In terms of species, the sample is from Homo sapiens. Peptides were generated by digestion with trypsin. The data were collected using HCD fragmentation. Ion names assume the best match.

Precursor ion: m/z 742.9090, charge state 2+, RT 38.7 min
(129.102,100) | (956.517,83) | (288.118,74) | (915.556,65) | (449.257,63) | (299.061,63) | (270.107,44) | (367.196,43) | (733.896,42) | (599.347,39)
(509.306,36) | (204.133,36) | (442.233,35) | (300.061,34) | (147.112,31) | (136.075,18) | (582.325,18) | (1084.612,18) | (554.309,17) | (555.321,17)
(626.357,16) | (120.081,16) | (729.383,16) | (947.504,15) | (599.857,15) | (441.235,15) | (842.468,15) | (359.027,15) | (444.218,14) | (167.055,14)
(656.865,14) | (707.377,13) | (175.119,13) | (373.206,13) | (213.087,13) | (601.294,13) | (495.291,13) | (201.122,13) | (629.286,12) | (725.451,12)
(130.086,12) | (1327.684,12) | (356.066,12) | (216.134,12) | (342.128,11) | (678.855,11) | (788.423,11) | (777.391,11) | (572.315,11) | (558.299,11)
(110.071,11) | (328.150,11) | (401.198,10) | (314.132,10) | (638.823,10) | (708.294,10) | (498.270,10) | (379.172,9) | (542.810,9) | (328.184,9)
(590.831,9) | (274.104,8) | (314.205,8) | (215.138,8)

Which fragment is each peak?
y1-H2O at 129.102 | y8 at 956.517 | b3 at 288.118 | b3-H2O at 270.107 | y3 at 367.196 | p-H2O^2+ at 733.896 | y10^2+ at 599.347 | y2 at 204.133 | y1 at 147.112 | immonium Y at 136.075 | y5 at 582.325 | y9 at 1084.612 | immonium F at 120.081 | y6 at 729.383 | y7 at 842.468 | y11^2+ at 656.865 | a4 at 373.206 | y4 at 495.291 | y1-NH3 at 130.086 | int SK at 216.134 | b4 at 401.198 | y9^2+ at 542.810

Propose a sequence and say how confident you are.
ATDLKNLFSKYGK
Probability correct: 0.99